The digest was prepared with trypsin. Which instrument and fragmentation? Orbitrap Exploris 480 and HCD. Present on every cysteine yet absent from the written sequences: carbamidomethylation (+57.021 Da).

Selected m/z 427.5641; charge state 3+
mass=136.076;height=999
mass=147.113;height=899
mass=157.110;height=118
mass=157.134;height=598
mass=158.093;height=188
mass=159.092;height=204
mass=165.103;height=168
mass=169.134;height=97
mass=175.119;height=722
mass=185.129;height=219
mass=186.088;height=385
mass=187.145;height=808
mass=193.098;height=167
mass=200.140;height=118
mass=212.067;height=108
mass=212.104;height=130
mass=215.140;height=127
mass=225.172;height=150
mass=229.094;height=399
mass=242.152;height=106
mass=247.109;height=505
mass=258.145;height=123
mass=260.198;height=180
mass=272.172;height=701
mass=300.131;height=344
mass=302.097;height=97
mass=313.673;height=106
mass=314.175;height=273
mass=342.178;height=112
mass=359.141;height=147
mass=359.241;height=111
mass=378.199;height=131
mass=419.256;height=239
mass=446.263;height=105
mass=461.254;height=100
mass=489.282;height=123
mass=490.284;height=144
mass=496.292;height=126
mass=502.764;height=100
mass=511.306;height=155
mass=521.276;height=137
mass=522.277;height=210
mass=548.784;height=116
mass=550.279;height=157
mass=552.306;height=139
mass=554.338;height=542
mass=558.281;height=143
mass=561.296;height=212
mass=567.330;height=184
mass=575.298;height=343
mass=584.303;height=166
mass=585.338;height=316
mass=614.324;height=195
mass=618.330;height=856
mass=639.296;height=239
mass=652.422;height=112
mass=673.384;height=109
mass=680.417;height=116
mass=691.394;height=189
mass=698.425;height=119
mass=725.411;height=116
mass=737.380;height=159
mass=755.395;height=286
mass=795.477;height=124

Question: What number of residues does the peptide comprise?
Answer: 11 residues.

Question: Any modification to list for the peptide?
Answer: Yes. Mods: oxidation on M9.

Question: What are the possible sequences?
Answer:
#1 LANNIHPNM(+15.99)IK, probability 99%

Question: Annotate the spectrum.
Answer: 147.113 is y1 | 157.134 is a2 | 185.129 is b2 | 260.198 is y2 | 300.131 is internal ANN | 342.178 is internal NNI | 359.141 is internal PNM(+15.99) | 378.199 is y6++ | 521.276 is y4 | 548.784 is y9++ | 552.306 is y10-CH4SO++ | 584.303 is y10++ | 618.330 is y5 | 691.394 is y6-CH4SO | 755.395 is y6